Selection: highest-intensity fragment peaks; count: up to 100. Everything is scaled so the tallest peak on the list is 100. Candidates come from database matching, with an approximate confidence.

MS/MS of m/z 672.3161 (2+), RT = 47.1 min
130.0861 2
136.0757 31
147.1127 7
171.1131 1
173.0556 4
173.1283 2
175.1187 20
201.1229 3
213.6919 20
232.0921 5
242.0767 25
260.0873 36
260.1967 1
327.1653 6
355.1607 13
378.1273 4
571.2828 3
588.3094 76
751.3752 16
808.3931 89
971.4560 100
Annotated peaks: 175.12 is y1 | 588.31 is y6 | 751.38 is y7 | 808.39 is y8 | 971.46 is y9 | 173.06 is b2 | 260.09 is b3 | 571.28 is y6-17 | 242.08 is b3-18 | 355.16 is b4-18 | 232.09 is a3 | 173.13 is int(SI-28) | 201.12 is int(SI) | 136.08 is immonium Y
Candidate: DGSIYGYPTTGGR (prob. 0.99)
PTMs: none; Formula: C58H86N16O21; Calculated mass: 1342.6153 Da; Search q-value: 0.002

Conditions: The protein sample was treated with trypsin for digestion. Acquisition was done on Q Exactive.